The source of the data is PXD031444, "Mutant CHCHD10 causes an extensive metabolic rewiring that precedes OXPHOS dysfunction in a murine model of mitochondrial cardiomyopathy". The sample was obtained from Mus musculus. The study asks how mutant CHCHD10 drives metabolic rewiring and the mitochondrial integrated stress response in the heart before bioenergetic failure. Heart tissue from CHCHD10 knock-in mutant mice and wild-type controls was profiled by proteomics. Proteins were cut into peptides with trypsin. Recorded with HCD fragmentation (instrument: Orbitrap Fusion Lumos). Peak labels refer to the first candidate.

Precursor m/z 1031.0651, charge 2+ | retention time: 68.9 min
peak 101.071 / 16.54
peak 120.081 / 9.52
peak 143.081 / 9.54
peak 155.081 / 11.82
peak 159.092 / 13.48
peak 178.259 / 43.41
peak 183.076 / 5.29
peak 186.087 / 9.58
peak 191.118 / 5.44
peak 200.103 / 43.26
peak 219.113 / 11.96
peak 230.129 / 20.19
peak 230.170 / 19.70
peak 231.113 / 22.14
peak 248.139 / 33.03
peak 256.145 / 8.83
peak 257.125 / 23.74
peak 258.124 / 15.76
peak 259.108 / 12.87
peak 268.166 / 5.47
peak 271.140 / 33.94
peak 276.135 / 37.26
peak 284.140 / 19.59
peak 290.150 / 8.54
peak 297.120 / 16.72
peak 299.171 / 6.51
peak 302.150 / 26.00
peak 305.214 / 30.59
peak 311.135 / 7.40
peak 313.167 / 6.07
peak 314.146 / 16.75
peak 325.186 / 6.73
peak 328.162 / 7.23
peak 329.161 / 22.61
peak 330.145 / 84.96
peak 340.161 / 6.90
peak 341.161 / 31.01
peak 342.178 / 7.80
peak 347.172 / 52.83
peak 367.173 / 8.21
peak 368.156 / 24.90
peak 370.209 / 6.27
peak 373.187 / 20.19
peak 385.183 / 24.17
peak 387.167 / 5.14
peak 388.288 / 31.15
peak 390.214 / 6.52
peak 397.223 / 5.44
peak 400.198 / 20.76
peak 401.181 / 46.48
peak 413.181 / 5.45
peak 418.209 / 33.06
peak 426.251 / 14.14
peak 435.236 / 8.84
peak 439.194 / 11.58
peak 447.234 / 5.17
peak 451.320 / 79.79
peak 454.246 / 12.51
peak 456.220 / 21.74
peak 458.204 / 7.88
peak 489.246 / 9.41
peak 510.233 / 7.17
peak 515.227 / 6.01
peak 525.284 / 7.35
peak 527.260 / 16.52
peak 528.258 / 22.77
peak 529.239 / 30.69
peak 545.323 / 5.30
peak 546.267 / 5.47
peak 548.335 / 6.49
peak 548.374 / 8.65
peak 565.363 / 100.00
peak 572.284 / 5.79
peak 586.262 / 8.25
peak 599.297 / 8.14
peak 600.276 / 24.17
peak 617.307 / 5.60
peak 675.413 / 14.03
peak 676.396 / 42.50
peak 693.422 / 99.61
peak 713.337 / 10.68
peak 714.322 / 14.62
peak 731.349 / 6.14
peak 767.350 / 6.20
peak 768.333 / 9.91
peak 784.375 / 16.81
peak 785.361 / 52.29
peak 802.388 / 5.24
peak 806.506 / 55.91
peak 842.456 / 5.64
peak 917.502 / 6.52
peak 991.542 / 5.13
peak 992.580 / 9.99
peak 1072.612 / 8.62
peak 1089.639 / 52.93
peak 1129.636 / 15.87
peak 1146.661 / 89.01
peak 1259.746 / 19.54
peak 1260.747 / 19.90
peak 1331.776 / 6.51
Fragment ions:
- 451.320: y1
- 565.363: y2
- 693.422: y3
- 806.506: y4
- 992.580: y5
- 1089.639: y6
- 1146.661: y7
- 1259.746: y8
- 276.135: b2
- 347.172: b3
- 418.209: b4
- 546.267: b5
- 617.307: b6
- 731.349: b7
- 802.388: b8
- 548.335: y2-NH3
- 675.413: y3-H2O
- 676.396: y3-NH3
- 1072.612: y6-NH3
- 1129.636: y7-NH3
- 258.124: b2-H2O
- 259.108: b2-NH3
- 329.161: b3-H2O
- 330.145: b3-NH3
- 400.198: b4-H2O
- 401.181: b4-NH3
- 528.258: b5-H2O
- 529.239: b5-NH3
- 599.297: b6-H2O
- 600.276: b6-NH3
- 713.337: b7-H2O
- 714.322: b7-NH3
- 784.375: b8-H2O
- 785.361: b8-NH3
- 101.071: a1
- 248.139: a2
- 390.214: a4
- 143.081: internal-AA
- 155.081: internal-GP
- 186.087: internal-AN
- 191.118: internal-FA-CO
- 200.103: internal-AQ
- 219.113: internal-FA
- 256.145: internal-PW-CO
- 257.125: internal-ANA
- 268.166: internal-IGP
- 271.140: internal-AAQ
- 284.140: internal-PW
- 290.150: internal-FAA
- 299.171: internal-NAI
- 314.146: internal-QAN
- 341.161: internal-GPW
- 342.178: internal-AAQA
- 370.209: internal-ANAI
- 385.183: internal-AQAN
- 397.223: internal-PWI
- 454.246: internal-IGPW
- 525.284: internal-PWIQ
- 120.081: immonium F
- 159.092: immonium W
- 305.214: cleaved tag
- 1260.747: y8 isotope
Likeliest peptide: QFAAQANAIGPWIQNK(tmtpro) (prob. 99%)
PTMs: a TMTpro tag on K16
Formula: C88[13C]7H146N24[15N]2O25
Theoretical neutral mass: 2060.1128 Da
Error: +1.4 ppm
Intensity explained: 77%
From protein: Alpha-actinin-2 (Actn2, Q9JI91)
Protein positions: 641-656
Species: Mus musculus
Order taken from the database: Q1-F2